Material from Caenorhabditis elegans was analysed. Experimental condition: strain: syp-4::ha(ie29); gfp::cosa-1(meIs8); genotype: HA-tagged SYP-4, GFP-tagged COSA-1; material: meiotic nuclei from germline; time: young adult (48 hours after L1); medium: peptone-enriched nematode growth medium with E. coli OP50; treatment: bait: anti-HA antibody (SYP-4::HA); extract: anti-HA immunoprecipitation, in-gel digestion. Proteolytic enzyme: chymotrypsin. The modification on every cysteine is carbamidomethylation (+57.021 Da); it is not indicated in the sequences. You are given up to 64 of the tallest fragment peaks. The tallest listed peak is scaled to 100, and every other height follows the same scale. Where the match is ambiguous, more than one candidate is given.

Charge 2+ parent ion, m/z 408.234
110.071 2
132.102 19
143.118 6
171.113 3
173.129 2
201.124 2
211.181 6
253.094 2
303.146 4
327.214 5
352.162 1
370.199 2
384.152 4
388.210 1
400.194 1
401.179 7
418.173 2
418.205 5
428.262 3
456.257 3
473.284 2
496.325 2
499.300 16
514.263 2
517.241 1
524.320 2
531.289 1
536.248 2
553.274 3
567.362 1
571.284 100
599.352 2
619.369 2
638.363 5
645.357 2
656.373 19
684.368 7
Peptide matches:
1. GLREDLL [0.95]
Mods: none
Formula: C35H62N10O12
Calculated mass: 814.4549 Da
Intensity explained: 71%
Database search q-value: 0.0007
Cleavage: one end was not made by the enzyme
Order taken from the database: G1-L2
Matched peaks:
y1: 132.102
a2: 143.118
b2: 171.113
b3: 327.214
int RED: 401.179
a4: 428.262
b4: 456.257
int LRED: 514.263
b5-H2O: 553.274
b5: 571.284
y5: 645.357
a6: 656.373
b6: 684.368